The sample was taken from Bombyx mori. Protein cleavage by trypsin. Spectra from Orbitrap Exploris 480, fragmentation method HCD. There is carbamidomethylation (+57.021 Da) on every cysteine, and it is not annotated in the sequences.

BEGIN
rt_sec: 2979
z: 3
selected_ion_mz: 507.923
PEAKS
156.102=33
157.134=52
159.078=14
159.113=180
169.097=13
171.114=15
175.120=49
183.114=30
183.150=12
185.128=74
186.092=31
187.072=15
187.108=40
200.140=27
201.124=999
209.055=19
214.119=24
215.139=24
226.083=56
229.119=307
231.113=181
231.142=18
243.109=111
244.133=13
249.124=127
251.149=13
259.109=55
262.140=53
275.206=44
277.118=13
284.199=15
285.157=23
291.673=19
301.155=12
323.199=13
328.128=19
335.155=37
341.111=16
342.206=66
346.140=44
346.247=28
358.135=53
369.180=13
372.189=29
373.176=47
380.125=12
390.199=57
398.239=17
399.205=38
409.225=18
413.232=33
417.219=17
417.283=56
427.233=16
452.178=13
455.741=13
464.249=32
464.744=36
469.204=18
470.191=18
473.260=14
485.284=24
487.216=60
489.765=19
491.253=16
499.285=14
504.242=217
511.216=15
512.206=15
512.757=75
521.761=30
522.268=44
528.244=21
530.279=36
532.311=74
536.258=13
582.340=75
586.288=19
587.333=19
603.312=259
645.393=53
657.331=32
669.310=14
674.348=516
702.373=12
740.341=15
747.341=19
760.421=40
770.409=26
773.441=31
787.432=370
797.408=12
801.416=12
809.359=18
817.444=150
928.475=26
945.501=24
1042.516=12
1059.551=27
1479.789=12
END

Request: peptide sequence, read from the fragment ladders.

With a charge of 3+, the precursor at m/z 507.923 amounts to 1520.747 Da as a neutral molecule.

The y ladder begins at 19.018 (water plus a proton) and is read from the C-terminus:
y2 275.206: +256.188 = perhaps K + K
y3 346.247: +71.041 = A
y4 417.283: +71.036 = A
y5 532.311: +115.028 = D
y6 645.393: +113.082 = L/I
y7 760.421: +115.028 = D
y8 817.444: +57.023 = G
y9 945.501: +128.057 = Q
y10 1059.551: +114.050 = N
Going from the last y ion to the whole peptide (MH+): 462.20 = a stretch of undetermined residues

That gives (462.20 Da)NQGDLDAA(256.188 Da); these steps do not settle the rest. L = Leu or Ile.

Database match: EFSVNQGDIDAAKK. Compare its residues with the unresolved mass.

EFSV weighs 462.211, for the gap of 462.20.
KK weighs 256.190, for the gap of 256.188.
Whole peptide: calculated 1520.747 Da, measured 1520.747.

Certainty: 99%
Peak labels: y2 = 275.206 | y3 = 346.247 | y4 = 417.283 | y5 = 532.311 | y6 = 645.393 | y6++ = 323.199 | y7 = 760.421 | y8 = 817.444 | y8++ = 409.225 | y9 = 945.501 | y9++ = 473.260 | y10 = 1059.551 | y10++ = 530.279 | b2 = 277.118 | y9-NH3 = 928.475 | y9-H2O++ = 464.249 | y9-NH3++ = 464.744 | y10-NH3 = 1042.516 | y10-NH3++ = 521.761 | b2-H2O = 259.109 | b3-H2O = 346.140 | a2 = 249.124